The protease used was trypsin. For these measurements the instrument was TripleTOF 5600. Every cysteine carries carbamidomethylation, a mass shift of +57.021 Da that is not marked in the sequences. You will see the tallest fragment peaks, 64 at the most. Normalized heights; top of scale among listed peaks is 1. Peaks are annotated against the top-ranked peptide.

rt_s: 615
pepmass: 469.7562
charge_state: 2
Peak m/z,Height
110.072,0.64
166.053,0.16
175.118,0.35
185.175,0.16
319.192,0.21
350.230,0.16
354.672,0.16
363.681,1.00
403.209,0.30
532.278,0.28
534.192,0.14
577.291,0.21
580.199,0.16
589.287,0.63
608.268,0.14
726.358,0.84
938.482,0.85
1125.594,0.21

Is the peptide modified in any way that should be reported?
Modifications to report: none.

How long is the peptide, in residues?
The peptide is 8 residues long.

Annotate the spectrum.
ion	m/z
H immonium	110.072
y1+	175.118
b3+	350.230
y6-H2O++	354.672
y6++	363.681
y4+	532.278
y5+	589.287
y6+	726.358

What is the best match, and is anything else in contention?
{"VIHGEVER": "high"}

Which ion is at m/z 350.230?
You are looking at b3+ at m/z 350.230, which corresponds to the first 3 residues (VIH), charge 1+.